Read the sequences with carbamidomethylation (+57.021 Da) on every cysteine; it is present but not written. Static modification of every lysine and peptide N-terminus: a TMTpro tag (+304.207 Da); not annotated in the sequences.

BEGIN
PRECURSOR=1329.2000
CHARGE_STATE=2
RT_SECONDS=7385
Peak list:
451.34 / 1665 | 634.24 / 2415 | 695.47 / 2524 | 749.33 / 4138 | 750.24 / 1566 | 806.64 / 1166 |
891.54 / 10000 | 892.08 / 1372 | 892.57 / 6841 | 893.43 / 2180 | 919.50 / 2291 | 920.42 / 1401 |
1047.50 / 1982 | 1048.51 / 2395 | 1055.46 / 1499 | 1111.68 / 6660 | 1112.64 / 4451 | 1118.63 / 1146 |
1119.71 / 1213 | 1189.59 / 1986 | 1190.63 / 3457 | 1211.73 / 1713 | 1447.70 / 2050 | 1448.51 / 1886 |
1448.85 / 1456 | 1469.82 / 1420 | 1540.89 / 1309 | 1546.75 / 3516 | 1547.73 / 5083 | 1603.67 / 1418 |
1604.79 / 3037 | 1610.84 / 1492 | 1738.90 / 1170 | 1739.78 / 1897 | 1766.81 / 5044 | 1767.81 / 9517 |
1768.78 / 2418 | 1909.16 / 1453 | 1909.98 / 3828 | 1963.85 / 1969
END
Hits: {"DVDDGLQAAEEVGYPVMIK": "99%"}
PTMs: only the fixed ones; Elemental formula: C105[13C]14H191N23[15N]4O38S; Theoretical neutral mass: 2656.3915 Da; Precursor mass error: -2.3 ppm; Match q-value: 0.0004; Protein match: Acetyl-CoA carboxylase 1 (ACACA, Q13085)
What each peak is: 451.34 -> y1+; 634.24 -> b3+; 695.47 -> y3+; 749.33 -> b4+; 750.24 -> b4+ isotope; 891.54 -> y5+; 919.50 -> b6+; 920.42 -> b6+ isotope; 1047.50 -> b7+; 1111.68 -> y7+; 1112.64 -> y7+ isotope; 1118.63 -> b8+; 1119.71 -> y18++; 1189.59 -> b9+; 1447.70 -> b11+; 1448.51 -> b11+ isotope; 1546.75 -> b12+; 1603.67 -> b13+; 1610.84 -> y12+; 1738.90 -> y13+; 1766.81 -> b14+; 1909.16 -> y15+

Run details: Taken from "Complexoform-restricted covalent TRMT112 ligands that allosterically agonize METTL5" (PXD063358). The biological material was derived from Homo sapiens. Chemical proteomic (activity-based protein profiling) study of bicyclopyrrolidine acrylamide stereoprobes to find proteins they engage stereoselectively in human cancer cells, leading to a TRMT112 ligand that acts only in the METTL5 complex. These runs are fractions of one TMT multiplex from protein-directed ABPP in Ramos cells pretreated with non-alkyne competitors or DMSO and then with stereomatched alkyne probes. The sample: strain: Ramos; material: cells; extract: streptavidin enrichment of probe-labelled proteins (protein-directed ABPP); method: TMT multiplex, MS3, Orbitrap; multiplexed conditions: DMSO or competitors FWG-1A, FWG-1B, FWG-2A, FWG-2B (50 µM, 3 h) followed by alkyne probes FWG-3A, FWG-3B, FWG-4A, FWG-4B (10 µM, 1 h); fraction: 05. Digestion protease: trypsin. The fragments were produced by CID. Fragment masses are of low resolution, good to about 0.5 m/z.